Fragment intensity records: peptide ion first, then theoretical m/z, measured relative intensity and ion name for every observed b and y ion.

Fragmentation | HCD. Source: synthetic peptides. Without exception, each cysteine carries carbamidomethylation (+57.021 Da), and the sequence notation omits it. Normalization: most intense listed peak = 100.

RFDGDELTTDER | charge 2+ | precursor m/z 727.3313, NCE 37
175.1190	31	y1
304.1616	100	y2
419.2037	27	b3
467.7169	1	b8 2+
476.2252	3	b4
520.2361	1	y4
591.2521	24	b5
621.2839	3	y5
720.2947	15	b6
734.3679	4	y6
833.3788	6	b7
863.4105	12	y7
934.4265	2	b8
978.4374	1	y8
1035.4589	14	y9
1035.4741	14	b9
1150.4858	31	y10
1150.5011	31	b10
1279.5437	2	b11
1297.5543	4	y11

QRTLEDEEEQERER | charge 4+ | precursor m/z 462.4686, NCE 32
175.1190	17	y1
193.6110	2	b3 2+
230.6350	7	y3 2+
250.1530	1	b4 2+
285.1670	8	b2
295.1562	4	y4 2+
304.1616	6	y2
314.6743	2	b5 2+
359.1855	18	y5 2+
372.1878	2	b6 2+
386.2146	21	b3
423.7068	36	y6 2+
460.2627	4	y3
488.2281	64	y7 2+
499.2987	27	b4
552.7495	62	y8 2+
558.2518	2	b13 3+
573.6028	6	y13 3+
589.3052	1	y4
610.2629	100	y9 2+
628.3413	9	b5
674.7842	31	y10 2+
731.3262	3	y11 2+
743.3682	9	b6
781.8501	4	y12 2+
872.4108	2	b7

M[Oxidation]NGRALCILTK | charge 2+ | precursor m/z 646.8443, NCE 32
147.1128	51	y1
248.1605	100	y2
262.0856	3	b2
361.2445	27	y3
410.1837	67	b7 2+
466.7257	28	b8 2+
474.3286	6	y4
475.2082	3	b4
523.2677	8	b9 2+
573.3266	3	y10 2+
573.7916	10	b10 2+
634.3593	9	y5
659.3293	13	b6
818.4804	3	y7
819.3600	48	b7
932.4441	58	b8
1045.5281	55	b9
1146.5758	22	b10